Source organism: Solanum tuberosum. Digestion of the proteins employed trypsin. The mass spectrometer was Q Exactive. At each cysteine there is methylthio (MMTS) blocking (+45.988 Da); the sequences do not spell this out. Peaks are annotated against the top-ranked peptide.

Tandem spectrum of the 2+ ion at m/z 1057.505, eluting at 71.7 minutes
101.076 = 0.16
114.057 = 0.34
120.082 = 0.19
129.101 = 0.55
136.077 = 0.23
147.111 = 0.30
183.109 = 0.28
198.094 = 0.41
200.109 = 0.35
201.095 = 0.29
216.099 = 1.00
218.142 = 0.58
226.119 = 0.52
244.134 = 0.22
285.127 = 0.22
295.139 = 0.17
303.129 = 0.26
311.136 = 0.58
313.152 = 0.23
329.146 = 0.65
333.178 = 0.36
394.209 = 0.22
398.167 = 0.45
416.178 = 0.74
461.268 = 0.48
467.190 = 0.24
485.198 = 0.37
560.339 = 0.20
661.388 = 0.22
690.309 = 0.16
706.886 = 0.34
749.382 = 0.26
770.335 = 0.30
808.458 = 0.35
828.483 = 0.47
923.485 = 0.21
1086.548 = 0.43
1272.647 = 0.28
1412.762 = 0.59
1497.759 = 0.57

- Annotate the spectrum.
  114.057  b1
120.082  imm(F)
129.101  y1-H2O
136.077  imm(Y)
147.111  y1
216.099  int SQ
226.119  int PQ
295.139  int PQS-H2O
303.129  int SQS
311.136  b3-H2O
313.152  int PQS
329.146  b3
333.178  y3
398.167  b4-H2O
416.178  b4
461.268  y4
485.198  b5-H2O
560.339  y5
661.388  y6
690.309  int PQSVYD
749.382  y13^2+
808.458  y7
923.485  y8
1086.548  y9
1272.647  y11
1497.759  y13

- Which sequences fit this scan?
  (+42.01)-ASQSSNPQSVYDFTVKDAK - 99%

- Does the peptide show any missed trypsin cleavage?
  Yes, 1: after K16.